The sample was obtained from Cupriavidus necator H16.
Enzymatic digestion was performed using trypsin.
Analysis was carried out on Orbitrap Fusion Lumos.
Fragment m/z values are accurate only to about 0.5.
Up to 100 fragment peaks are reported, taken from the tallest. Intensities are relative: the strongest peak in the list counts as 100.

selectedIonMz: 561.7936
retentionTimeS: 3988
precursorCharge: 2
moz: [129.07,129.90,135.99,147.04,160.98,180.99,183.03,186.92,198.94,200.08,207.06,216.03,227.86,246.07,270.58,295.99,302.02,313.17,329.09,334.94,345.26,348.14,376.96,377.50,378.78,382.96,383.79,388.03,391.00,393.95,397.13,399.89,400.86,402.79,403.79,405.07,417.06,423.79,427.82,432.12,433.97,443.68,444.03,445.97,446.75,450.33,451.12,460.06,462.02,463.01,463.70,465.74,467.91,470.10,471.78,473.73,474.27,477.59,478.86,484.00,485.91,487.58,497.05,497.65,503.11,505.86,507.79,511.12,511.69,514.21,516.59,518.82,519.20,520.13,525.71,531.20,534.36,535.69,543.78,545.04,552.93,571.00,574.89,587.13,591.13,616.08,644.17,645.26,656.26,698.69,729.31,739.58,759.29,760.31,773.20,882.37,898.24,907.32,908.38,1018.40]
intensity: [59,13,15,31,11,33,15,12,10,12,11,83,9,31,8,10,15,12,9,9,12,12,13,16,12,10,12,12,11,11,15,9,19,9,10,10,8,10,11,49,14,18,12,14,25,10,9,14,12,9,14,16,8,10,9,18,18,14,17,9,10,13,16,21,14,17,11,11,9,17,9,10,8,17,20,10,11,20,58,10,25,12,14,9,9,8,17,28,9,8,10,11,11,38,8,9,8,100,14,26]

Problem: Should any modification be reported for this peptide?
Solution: No, none.

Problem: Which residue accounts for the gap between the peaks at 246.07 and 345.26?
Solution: The gap amounts to 99.19; the matching residue is valine (V) at residue mass 99.07.

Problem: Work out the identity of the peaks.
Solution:
y1-H2O	129.07
y1	147.04
b2-NH3	198.94
b2	216.03
y2	246.07
y3	345.26
y4	432.12
b4-H2O	460.06
y5-NH3	514.21
y5	531.20
precursor-H2O++	552.93
y6	645.26
y7	760.31
y8	907.32
y8 13C	908.38
y9-NH3	1018.40

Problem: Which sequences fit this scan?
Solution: {"SQFDNVSVVK": 0.99}

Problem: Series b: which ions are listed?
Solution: b2.

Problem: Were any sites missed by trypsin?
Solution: There are none.

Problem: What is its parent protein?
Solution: Pyrimidine/purine nucleoside phosphorylase (ppnP, Q0K784), residues 4 to 13.